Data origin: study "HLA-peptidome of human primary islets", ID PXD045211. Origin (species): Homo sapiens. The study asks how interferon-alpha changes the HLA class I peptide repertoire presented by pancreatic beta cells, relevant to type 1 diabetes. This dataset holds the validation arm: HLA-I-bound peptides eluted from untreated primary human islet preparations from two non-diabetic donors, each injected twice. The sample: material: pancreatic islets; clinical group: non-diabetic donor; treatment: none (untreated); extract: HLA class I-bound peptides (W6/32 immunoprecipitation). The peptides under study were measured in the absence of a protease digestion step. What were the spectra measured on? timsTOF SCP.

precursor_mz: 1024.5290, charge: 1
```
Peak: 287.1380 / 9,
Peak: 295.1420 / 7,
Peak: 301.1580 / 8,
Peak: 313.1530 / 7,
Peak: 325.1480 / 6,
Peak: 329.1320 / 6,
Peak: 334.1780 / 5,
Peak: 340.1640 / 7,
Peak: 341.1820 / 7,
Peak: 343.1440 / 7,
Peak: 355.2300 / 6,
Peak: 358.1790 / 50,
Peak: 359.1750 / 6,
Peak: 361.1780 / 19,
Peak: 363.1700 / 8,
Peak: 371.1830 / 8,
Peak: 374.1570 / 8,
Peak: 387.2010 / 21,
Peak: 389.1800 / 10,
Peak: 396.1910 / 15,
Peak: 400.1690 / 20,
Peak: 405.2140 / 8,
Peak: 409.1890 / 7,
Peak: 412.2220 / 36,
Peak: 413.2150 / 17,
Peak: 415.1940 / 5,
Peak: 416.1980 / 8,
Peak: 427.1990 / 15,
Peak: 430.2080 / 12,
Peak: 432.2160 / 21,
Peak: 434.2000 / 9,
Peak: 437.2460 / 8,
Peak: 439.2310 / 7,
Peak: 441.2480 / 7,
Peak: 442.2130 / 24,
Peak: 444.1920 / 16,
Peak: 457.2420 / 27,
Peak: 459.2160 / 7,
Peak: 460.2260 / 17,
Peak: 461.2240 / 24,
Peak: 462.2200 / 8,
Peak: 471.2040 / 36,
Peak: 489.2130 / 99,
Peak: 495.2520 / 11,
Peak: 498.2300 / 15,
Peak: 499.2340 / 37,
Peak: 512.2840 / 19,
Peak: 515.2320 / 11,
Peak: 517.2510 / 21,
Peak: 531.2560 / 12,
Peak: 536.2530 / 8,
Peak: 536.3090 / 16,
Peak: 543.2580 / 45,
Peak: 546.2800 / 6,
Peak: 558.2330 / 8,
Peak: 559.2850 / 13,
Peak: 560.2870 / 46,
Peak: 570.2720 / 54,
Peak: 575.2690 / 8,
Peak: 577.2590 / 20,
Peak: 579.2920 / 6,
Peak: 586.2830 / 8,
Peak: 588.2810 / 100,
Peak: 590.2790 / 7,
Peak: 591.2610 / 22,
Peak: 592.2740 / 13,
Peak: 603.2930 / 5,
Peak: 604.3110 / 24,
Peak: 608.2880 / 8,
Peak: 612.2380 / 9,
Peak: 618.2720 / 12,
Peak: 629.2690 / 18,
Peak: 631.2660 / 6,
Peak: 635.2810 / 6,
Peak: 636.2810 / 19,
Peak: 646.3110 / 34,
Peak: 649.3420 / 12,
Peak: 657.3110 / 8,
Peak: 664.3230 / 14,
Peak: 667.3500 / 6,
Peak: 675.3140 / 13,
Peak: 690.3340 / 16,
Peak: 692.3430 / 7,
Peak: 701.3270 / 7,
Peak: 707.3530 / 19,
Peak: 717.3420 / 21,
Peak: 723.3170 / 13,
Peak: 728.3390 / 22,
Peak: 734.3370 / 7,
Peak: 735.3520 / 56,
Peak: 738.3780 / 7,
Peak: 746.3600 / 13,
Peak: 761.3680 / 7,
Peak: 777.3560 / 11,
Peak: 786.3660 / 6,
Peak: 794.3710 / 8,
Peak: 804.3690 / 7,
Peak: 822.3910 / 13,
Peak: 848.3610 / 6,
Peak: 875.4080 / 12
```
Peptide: GASAAMVFSAL - 99%
Mods: none
Formula: C45H73N11O14S
Mass error: +15.4 ppm
Intensity explained: 39%
Bond coverage: 6 of 10
Protein: V-type proton ATPase 16 kDa proteolipid subunit c (ATP6V0C, P27449)
Position in protein: 18-28
Neutral mass: 1023.522 Da
Order not fixed by the main ion series: G1-A4, A10-L11
Assigned peaks:
b4	287.14
VFS internal	334.18
b5-H2O	340.16
b5	358.18
VFSA internal	405.21
y4	437.25
a6	461.22
a6 13C	462.22
b6-H2O	471.20
b6	489.21
y5	536.31
a7	560.29
b7-H2O	570.27
b7	588.28
y6-H2O	649.34
y6	667.35
a8	707.35
b8-H2O	717.34
b8	735.35
y7	738.38
b9-H2O	804.37
b9	822.39
b10-H2O	875.41